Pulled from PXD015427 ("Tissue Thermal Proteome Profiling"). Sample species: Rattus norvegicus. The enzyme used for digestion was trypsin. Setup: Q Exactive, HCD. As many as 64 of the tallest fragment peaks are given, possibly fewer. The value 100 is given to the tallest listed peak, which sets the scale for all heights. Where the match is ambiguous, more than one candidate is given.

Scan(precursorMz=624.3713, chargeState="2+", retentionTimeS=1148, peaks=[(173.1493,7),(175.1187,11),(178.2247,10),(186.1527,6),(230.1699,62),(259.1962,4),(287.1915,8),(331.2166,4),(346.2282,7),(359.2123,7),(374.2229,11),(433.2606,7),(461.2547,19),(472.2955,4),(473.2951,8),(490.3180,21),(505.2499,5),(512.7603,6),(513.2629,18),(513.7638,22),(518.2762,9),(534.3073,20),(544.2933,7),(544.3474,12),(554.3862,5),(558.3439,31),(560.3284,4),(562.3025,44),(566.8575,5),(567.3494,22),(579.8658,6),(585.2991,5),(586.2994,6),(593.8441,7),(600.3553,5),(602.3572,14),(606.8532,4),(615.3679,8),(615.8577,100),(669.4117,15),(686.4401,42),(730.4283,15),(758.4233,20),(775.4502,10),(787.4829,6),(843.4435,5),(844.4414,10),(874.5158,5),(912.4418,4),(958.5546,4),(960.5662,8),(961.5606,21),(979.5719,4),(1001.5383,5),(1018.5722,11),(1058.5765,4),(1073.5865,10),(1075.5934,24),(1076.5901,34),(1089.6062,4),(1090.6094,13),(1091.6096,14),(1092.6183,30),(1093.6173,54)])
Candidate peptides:
1. [TMT6plex]-GSSTPVK[TMT6plex]N (99%)
Modifications: a TMT 6/10/11-plex tag on the N-terminus and a TMT 6/10/11-plex tag on K7; Theoretical neutral mass: 1246.7287 Da; Mass error: -0.5 ppm; Intensity explained: 50%; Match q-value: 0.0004; Neutral mass: 1246.728 Da; Order not fixed by the main ion series: P5-V6
Fragment assignments: 490.3180 (y2), 686.4401 (y4), 787.4829 (y5), 874.5158 (y6), 287.1915 (b1), 374.2229 (b2), 461.2547 (b3), 562.3025 (b4), 758.4233 (b6), 558.3439 (b7++), 473.2951 (y2-NH3), 669.4117 (y4-NH3), 544.2933 (b4-H2O), 259.1962 (a1), 346.2282 (a2), 433.2606 (a3), 534.3073 (a4), 730.4283 (a6), 615.3679 (parent-H2O++), 615.8577 (parent-NH3++), 554.3862 (int. PVK[TMT6plex]), 230.1699 (intact tag)